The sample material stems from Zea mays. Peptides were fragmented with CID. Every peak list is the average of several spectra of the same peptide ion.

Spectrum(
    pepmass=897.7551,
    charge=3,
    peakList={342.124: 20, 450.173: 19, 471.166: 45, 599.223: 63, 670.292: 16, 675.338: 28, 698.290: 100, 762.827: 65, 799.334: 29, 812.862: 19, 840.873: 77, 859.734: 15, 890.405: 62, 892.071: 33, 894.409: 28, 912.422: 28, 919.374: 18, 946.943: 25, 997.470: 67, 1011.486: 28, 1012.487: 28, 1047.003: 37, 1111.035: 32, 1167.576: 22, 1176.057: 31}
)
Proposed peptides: {"DPEEQVTLVGVPEEHLGGHAFHMY": "strong, 90%"}
Molecular formula: C120H175N31O38S | Share of listed intensity explained: 90% | Order not shown by the fragments: D1-E3, G10-V11, P12-L16, G17-H19, A20-F21, H22-Y24
Fragment ions:
- b3+, 342.124
- y3+, 450.173
- b4+, 471.166
- b5+, 599.223
- a6+, 670.292
- b6+, 698.290
- y13++, 762.827
- b7+, 799.334
- y15++, 840.873
- y16++, 890.405
- prec-NH3+++, 892.071
- b8-H2O+, 894.409
- b8+, 912.422
- y8+, 919.374
- y17++, 946.943
- y18++, 997.470
- b9+, 1011.486
- b19++, 1012.487
- y19++, 1047.003
- y20++, 1111.035
- b11+, 1167.576